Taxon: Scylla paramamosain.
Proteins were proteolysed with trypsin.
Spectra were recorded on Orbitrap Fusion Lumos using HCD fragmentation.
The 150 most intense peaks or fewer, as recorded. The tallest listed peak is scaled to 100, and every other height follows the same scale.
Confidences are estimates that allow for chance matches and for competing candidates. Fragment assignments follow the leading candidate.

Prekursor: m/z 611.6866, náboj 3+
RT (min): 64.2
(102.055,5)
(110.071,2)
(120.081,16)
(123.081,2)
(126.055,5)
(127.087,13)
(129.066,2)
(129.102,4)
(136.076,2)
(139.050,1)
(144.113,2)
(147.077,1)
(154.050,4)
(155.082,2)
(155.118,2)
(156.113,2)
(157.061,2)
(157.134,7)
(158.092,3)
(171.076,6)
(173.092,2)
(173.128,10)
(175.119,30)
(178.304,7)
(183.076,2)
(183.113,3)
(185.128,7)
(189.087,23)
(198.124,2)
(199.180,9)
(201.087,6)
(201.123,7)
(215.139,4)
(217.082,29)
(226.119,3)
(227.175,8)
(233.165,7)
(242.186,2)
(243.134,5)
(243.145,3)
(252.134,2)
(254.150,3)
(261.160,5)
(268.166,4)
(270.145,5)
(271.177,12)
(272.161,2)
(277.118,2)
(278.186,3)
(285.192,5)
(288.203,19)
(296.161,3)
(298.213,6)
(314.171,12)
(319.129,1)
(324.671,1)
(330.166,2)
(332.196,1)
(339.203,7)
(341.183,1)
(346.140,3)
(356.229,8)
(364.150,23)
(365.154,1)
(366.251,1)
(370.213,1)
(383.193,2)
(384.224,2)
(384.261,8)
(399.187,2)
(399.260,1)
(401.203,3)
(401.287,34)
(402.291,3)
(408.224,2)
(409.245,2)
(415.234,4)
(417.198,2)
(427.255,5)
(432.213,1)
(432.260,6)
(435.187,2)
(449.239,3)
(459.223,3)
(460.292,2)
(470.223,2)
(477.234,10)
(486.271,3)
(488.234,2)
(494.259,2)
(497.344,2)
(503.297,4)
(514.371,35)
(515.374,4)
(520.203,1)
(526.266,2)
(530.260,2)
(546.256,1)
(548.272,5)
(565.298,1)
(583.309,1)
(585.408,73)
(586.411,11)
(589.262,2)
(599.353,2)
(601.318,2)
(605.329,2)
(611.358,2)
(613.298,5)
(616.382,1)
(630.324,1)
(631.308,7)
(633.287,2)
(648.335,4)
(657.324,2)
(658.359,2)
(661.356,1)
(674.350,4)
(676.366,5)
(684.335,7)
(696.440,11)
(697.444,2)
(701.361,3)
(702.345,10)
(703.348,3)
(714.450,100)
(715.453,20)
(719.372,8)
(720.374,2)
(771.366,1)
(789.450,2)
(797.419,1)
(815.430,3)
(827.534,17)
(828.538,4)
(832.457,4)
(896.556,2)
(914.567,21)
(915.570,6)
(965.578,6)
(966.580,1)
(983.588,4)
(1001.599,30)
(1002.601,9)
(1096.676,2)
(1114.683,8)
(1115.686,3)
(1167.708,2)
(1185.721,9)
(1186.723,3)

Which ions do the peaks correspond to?
E immonium 102.055 | F immonium 120.081 | AL-CO internal 157.134 | y1-NH3 158.092 | EA-CO internal 173.092 | LS-CO internal 173.128 | y1 175.119 | EA-H2O internal 183.076 | LS-H2O internal 183.113 | AL internal 185.128 | a2 189.087 | IL-CO internal 199.180 | EA internal 201.087 | LS internal 201.123 | IE-CO internal 215.139 | b2 217.082 | IL internal 227.175 | FL-CO internal 233.165 | IE internal 243.134 | K[Carbamyl]A internal 243.145 | ALS-H2O internal 254.150 | FL internal 261.160 | y2-NH3 271.177 | ALS internal 272.161 | EF internal 277.118 | LK[Carbamyl] internal 285.192 | y2 288.203 | IEA-H2O internal 296.161 | AIL internal 298.213 | IEA internal 314.171 | b5(2+) 324.671 | SIE internal 330.166 | b3-H2O 346.140 | LK[Carbamyl]A internal 356.229 | b3 364.150 | b3 M+1 365.154 | y3-NH3 384.261 | SIEA internal 401.203 | y3 401.287 | y3 M+1 402.291 | SSIE internal 417.198 | IEAI internal 427.255 | FLK[Carbamyl] internal 432.260 | a4 449.239 | b4-H2O 459.223 | b4 477.234 | y4-NH3 497.344 | FLK[Carbamyl]A internal 503.297 | y4 514.371 | y4 M+1 515.374 | y5 585.408 | y5 M+1 586.411 | b5-H2O 630.324 | b5-NH3 631.308 | b5 648.335 | y6-H2O 696.440 | y6-H2O M+1 697.444 | b6-H2O 701.361 | b6-NH3 702.345 | b6-NH3 M+1 703.348 | y6 714.450 | y6 M+1 715.453 | b6 719.372 | b6 M+1 720.374 | b7-NH3 815.430 | y7 827.534 | y7 M+1 828.538 | b7 832.457 | y8-H2O 896.556 | y8 914.567 | y8 M+1 915.570 | y9-H2O 983.588 | y9 1001.599 | y9 M+1 1002.601 | y10-H2O 1096.676 | y10 1114.683 | y10 M+1 1115.686 | y11-H2O 1167.708 | y11 1185.721 | y11 M+1 1186.723

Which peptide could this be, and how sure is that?
SEFLK[Carbamyl]ALSSIEAILIR [0.90]

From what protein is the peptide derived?
Basement membrane-specific heparan sulfate proteoglycan core protein (O3P69_003490, A0AAW0UMJ9), residues 889 to 904.

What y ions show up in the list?
y1, y2, y3, y4, y5, y6, y7, y8, y9, y10 and y11.

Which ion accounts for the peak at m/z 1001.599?
m/z 1001.599 is y9: the last 9 residues (SSIEAILIR), charge 1+.